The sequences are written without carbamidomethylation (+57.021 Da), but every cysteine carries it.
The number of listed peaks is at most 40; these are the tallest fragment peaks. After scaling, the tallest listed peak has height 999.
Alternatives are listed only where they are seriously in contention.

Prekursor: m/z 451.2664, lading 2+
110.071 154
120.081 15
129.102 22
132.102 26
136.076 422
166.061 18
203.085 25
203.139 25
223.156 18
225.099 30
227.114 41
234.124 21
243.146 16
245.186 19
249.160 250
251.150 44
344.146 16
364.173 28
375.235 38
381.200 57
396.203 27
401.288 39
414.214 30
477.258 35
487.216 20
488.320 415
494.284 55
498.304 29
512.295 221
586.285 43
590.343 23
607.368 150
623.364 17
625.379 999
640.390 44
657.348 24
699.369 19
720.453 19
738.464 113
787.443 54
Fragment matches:
imm(H) 110.071
y1 132.102
imm(Y) 136.076
internal LH-CO 223.156
internal HS 225.099
y2 245.186
a2 249.160
internal LH 251.150
internal HSR 381.200
b3-H2O 396.203
y3 401.288
b3 414.214
y4 488.320
internal LHSR 494.284
y5-H2O 607.368
y5 625.379
b5 657.348
y6-H2O 720.453
y6 738.464
Likeliest peptide: YLHSRLL [high]
Precursor error: +0.1 ppm; Intensity explained: 79%; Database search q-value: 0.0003; Precursor neutral mass: 900.518 Da; Stretches of unproven order: none

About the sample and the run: The sample was taken from Caenorhabditis elegans. Recorded for this sample: strain: syp-4::ha(ie29); gfp::cosa-1(meIs8); genotype: HA-tagged SYP-4, GFP-tagged COSA-1; material: meiotic nuclei from germline; time: young adult (48 hours after L1); medium: peptone-enriched nematode growth medium with E. coli OP50; treatment: bait: anti-HA antibody (SYP-4::HA); extract: anti-HA immunoprecipitation, in-gel digestion. Enzymatic digestion was performed using chymotrypsin.